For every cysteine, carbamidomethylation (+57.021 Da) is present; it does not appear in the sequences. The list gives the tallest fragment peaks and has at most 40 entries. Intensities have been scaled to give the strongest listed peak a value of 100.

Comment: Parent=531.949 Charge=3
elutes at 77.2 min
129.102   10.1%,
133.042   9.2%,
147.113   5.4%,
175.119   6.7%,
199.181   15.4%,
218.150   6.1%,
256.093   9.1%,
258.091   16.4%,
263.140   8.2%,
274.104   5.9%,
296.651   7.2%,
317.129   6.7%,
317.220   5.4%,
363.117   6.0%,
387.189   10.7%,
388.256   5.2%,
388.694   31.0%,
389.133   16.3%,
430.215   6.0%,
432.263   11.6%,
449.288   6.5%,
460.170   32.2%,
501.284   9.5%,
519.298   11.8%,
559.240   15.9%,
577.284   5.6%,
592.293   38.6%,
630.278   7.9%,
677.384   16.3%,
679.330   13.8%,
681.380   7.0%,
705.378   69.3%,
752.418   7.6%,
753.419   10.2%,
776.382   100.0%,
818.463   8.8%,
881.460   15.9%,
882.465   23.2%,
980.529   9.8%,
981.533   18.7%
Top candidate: KFGVCLLPCMAVAK (99%)
PTMs: only the fixed ones | Elemental formula: C71H120N18O17S3 | Theoretical neutral mass: 1592.8241 Da | Backbone bonds with an ion: 10 of 13 | Residues whose order the peaks leave open: K1-V4
Identified fragments:
| m/z | ion |
|---|---|
| 776.382 | y7 |
| 705.378 | b6 |
| 592.293 | b5 |
| 460.170 | int. PCMA |
| 388.694 | y7²⁺ |
| 258.091 | int. PC |
| 389.133 | int. PCM |
| 677.384 | a6 |
| 559.240 | int. PCMAV |
| 679.330 | y6 |
| 519.298 | y5 |
| 432.263 | b4 |
| 129.102 | y1-H2O |
| 133.042 | immonium C(cam) |
| 818.463 | b7 |
| 630.278 | int. PCMAVA |
| 296.651 | b5²⁺ |
| 317.129 | int. GVC |
| 218.150 | y2 |
| 430.215 | int. GVCL |
| 363.117 | int. CMA |
| 147.113 | y1 |
| 317.220 | y3 |
| 388.256 | y4 |

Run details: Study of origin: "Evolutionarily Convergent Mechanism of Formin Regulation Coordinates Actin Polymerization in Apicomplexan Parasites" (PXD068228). The specimen is from Toxoplasma gondii ME49. Digestion enzyme: trypsin. For these measurements the instrument was Orbitrap Eclipse.